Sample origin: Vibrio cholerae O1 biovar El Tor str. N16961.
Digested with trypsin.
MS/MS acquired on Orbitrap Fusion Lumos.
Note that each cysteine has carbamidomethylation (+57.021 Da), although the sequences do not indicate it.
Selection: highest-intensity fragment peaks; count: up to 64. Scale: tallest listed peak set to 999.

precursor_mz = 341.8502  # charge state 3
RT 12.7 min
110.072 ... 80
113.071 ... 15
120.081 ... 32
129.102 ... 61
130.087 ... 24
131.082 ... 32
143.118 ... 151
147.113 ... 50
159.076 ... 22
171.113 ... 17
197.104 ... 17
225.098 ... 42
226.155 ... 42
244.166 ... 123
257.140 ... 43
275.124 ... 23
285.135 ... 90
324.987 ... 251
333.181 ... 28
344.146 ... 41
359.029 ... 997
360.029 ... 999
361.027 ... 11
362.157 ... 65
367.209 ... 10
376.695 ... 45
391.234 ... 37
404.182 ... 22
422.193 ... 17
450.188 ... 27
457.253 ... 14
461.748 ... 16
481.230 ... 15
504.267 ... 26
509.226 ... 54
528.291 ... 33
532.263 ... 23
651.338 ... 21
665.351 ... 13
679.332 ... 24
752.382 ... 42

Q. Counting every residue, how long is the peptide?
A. The peptide is 9 residues long.

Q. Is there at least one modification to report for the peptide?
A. No, none.

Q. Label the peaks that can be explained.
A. 147.113: y1 +K, 244.166: y2 +P, 391.234: y3 +F, 528.291: y4 +H, 665.351: y5 +H, 333.181: y5++, 752.382: y6 +S, 376.695: y6++, 461.748: y8++ +GI, 159.076: b2 +TG, 129.102: y1-H2O, 130.087: y1-NH3, 226.155: y2-H2O, 131.082: a2, 110.072: immonium H, 120.081: immonium F

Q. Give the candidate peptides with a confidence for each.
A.
1. TGISHHFPK [0.99]